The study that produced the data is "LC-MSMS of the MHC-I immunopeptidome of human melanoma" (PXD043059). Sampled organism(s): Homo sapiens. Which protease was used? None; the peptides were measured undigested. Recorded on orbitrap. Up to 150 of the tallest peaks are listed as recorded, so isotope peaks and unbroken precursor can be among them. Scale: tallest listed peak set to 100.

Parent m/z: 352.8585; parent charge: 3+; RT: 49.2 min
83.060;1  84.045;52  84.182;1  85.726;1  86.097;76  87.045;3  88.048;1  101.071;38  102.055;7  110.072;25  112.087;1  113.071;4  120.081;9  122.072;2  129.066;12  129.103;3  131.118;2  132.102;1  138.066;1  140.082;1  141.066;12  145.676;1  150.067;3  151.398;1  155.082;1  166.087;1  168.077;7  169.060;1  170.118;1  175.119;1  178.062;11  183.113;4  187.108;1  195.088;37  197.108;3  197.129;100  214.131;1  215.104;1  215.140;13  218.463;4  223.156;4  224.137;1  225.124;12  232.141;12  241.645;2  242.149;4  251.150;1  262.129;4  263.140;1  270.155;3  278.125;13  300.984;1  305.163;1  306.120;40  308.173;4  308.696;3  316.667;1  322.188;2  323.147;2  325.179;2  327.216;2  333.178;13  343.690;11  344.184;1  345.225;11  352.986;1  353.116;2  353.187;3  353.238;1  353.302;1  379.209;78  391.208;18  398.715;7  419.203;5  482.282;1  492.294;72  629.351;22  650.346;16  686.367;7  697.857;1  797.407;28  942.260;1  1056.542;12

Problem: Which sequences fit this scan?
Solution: ELQGHIGRF (confidence 0.99)

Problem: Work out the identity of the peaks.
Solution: Imm-E-H2O at 84.045 | Imm-L/I at 86.097 | Imm-Q at 101.071 | a1 at 102.055 | Imm-H at 110.072 | Imm-R-NH3 at 112.087 | Imm-F at 120.081 | y1 at 166.087 | internal GH at 195.088 | internal GR at 214.131 | a2 at 215.140 | internal HI-CO at 223.156 | b2-H2O at 225.124 | internal LQ at 242.149 | internal HI at 251.150 | y2-NH3 at 305.163 | internal GHI at 308.173 | y2 at 322.188 | internal QGH at 323.147 | internal IGR at 327.216 | y6++ at 343.690 | y3 at 379.209 | y4 at 492.294 | y5 at 629.351 | y6 at 686.367 | y7-NH3 at 797.407

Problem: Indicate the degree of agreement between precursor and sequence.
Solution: The deviation from the calculated m/z of 352.8577 is +2.3 ppm.

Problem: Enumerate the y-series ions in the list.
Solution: y1, y2, y3, y4, y5 and y6.

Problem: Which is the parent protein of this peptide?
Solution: Nuclear pore complex protein Nup205 (NUP205, Q92621), residues 1703 to 1711.